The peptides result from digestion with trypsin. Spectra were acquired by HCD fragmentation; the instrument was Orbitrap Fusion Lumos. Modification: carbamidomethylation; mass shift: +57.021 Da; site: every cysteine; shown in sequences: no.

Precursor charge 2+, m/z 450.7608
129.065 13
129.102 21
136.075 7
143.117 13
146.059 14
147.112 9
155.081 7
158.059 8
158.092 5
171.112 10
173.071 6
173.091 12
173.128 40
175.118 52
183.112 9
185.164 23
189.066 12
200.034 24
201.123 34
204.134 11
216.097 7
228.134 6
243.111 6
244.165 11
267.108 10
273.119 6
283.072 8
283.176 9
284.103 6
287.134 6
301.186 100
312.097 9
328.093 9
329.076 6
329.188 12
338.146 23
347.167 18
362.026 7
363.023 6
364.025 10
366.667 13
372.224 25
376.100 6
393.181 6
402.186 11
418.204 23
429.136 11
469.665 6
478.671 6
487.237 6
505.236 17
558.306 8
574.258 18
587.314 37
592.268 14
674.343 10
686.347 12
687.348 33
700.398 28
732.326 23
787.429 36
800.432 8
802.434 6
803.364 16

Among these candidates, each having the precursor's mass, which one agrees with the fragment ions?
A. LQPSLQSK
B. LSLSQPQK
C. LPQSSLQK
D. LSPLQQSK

Option B.

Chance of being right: 0.98
Fragment matches:
129.102 → y1-H2O
147.112 → y1
173.128 → a2
183.112 → b2-H2O
201.123 → b2
372.224 → y3
587.314 → y5
700.398 → y6
787.429 → y7